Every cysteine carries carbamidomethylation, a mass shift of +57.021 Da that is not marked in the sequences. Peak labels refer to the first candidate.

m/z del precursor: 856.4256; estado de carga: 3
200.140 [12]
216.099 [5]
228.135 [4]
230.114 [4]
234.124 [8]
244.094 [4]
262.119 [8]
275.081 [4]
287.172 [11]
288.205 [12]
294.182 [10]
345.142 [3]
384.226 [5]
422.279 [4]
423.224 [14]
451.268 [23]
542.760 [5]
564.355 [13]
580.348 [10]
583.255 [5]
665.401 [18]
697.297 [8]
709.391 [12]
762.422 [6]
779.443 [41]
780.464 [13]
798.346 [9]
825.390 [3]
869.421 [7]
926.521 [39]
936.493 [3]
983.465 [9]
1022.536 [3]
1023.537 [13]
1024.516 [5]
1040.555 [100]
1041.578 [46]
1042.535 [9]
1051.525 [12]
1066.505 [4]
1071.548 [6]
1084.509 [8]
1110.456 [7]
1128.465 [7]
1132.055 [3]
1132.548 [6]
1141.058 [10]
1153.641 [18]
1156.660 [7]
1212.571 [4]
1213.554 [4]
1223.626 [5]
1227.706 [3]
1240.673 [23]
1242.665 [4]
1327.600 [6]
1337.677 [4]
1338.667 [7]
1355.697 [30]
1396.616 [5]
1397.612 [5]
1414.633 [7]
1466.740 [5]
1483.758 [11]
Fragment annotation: 200.140 (internal AK), 216.099 (internal NT), 228.135 (internal IN), 230.114 (internal TQ), 234.124 (internal NF-CO), 244.094 (internal QD), 262.119 (internal NF), 275.081 (internal CN), 287.172 (b3), 288.205 (y2), 294.182 (internal PPV), 345.142 (internal TQD), 384.226 (b4), 422.279 (internal KPPV), 423.224 (internal PPVE), 451.268 (y3), 542.760 (b10 2+), 564.355 (y4), 580.348 (b6), 583.255 (internal PPVEC), 665.401 (y5), 697.297 (internal PPVECN), 709.391 (b7), 762.422 (y6-NH3), 779.443 (y6), 869.421 (b8), 926.521 (y7), 983.465 (b9), 1022.536 (y8-H2O), 1023.537 (y8-NH3), 1040.555 (y8), 1066.505 (b10-H2O), 1084.509 (b10), 1132.055 (y19-H2O 2+), 1132.548 (y19-NH3 2+), 1141.058 (y19 2+), 1153.641 (y9), 1212.571 (b11), 1240.673 (y10), 1327.600 (b12), 1338.667 (y11-NH3), 1355.697 (y11), 1396.616 (b13-H2O), 1397.612 (b13-NH3), 1414.633 (b13), 1466.740 (y12-NH3), 1483.758 (y12)
Match: SAKPPVECNTQDSINFNTLYLR
Reliability: 99%
Modifications: only the fixed ones
Molecular formula: C111H175N31O37S
Calculated monoisotopic mass: 2566.2486 Da
Explained intensity: 80%
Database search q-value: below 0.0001
Protein: Protein sleepless (A0A8R1WQX7)
Location: 89-110
Precursor neutral mass: 2566.255 Da
Order taken from the database: S1-K3, P5-V6, L21-R22

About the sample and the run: The sample was sourced from Bombyx mori. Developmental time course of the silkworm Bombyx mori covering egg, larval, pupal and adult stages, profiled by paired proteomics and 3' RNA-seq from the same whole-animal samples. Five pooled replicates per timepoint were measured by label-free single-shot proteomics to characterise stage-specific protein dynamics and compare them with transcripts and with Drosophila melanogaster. The sample: material: whole animal; time: pupa, day 3 post-pupation; stage: pupa. Proteolysis was carried out with trypsin. The instrument in this experiment was Orbitrap Exploris 480; ions were fragmented by HCD.